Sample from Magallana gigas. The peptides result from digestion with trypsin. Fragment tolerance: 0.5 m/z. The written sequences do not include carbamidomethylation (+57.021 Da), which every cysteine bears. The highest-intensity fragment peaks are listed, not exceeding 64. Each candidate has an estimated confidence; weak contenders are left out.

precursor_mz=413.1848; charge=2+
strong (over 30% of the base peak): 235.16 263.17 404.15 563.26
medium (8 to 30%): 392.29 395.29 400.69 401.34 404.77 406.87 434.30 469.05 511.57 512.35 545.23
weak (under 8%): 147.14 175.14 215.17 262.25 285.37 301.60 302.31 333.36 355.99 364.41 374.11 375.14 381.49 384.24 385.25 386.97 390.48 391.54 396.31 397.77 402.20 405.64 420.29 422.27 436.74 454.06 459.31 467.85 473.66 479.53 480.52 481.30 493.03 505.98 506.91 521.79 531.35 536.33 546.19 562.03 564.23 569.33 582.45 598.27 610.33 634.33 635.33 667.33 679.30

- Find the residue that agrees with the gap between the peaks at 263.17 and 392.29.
  The two peaks differ by 129.12; this matches glutamate (E), residue mass 129.04.

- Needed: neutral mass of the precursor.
  With 1.00728 as the proton mass, (m/z − 1.00728) × 2 = 824.355 Da.

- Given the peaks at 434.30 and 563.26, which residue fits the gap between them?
  Between the peaks lies a gap of 128.96, matching glutamate (E), for which the residue mass is 129.04.

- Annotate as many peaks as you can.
  147.14: y1+
262.25: y2+
333.36: y3+
434.30: y4+
563.26: y5+
263.17: b2+
392.29: b3+
679.30: b6+
545.23: y5-H2O+
374.11: b3-H2O+
235.16: a2+
404.15: p-H2O++

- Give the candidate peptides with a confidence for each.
  DFETADK, very strong